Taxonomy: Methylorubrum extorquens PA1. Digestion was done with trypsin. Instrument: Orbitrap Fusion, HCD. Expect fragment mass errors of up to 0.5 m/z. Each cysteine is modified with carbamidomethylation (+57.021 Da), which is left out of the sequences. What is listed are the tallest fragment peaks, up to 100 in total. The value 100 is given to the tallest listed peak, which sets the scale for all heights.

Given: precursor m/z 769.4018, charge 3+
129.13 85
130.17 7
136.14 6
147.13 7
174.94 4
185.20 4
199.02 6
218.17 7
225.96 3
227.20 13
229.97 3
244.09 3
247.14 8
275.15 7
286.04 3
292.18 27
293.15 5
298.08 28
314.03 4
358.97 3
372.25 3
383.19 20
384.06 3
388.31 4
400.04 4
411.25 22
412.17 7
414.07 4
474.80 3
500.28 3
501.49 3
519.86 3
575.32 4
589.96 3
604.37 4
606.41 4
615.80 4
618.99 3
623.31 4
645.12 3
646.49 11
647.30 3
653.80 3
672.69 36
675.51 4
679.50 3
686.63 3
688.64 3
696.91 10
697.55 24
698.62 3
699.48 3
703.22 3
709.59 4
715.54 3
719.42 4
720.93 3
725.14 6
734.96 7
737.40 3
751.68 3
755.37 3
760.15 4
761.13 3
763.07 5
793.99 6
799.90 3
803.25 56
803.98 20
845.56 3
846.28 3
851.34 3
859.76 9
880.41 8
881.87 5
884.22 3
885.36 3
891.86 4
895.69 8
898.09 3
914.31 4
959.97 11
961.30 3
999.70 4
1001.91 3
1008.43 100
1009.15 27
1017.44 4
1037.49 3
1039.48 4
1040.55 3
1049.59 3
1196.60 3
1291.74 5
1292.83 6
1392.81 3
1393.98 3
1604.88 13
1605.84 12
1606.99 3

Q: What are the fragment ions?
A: 147.13 is y1, 218.17 is y2, 388.31 is y4, 604.37 is y6, 880.41 is y8, 1291.74 is y12, 646.49 is y12^2, 1392.81 is y13, 696.91 is y13^2, 1604.88 is y15, 803.25 is y15^2, 859.76 is y16^2, 672.69 is y19^3, 292.18 is b2, 895.69 is b16^2, 129.13 is y1-H2O, 275.15 is b2-NH3, 372.25 is b3-NH3, 959.97 is b17^2 or y18^2, 1008.43 is y19^2 or y9, 1393.98 is y13 isotope, 1605.84 is y15 isotope

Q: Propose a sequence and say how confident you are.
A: YKPEAIPDTPADKLYSEGLAK (firm)

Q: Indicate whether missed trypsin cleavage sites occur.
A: The enzyme failed to cut after K13, giving a count of 1.

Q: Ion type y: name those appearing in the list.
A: y1, y2, y4, y6, y8, y12, y13, y15, y16 and y19.

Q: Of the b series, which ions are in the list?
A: b2 and b16.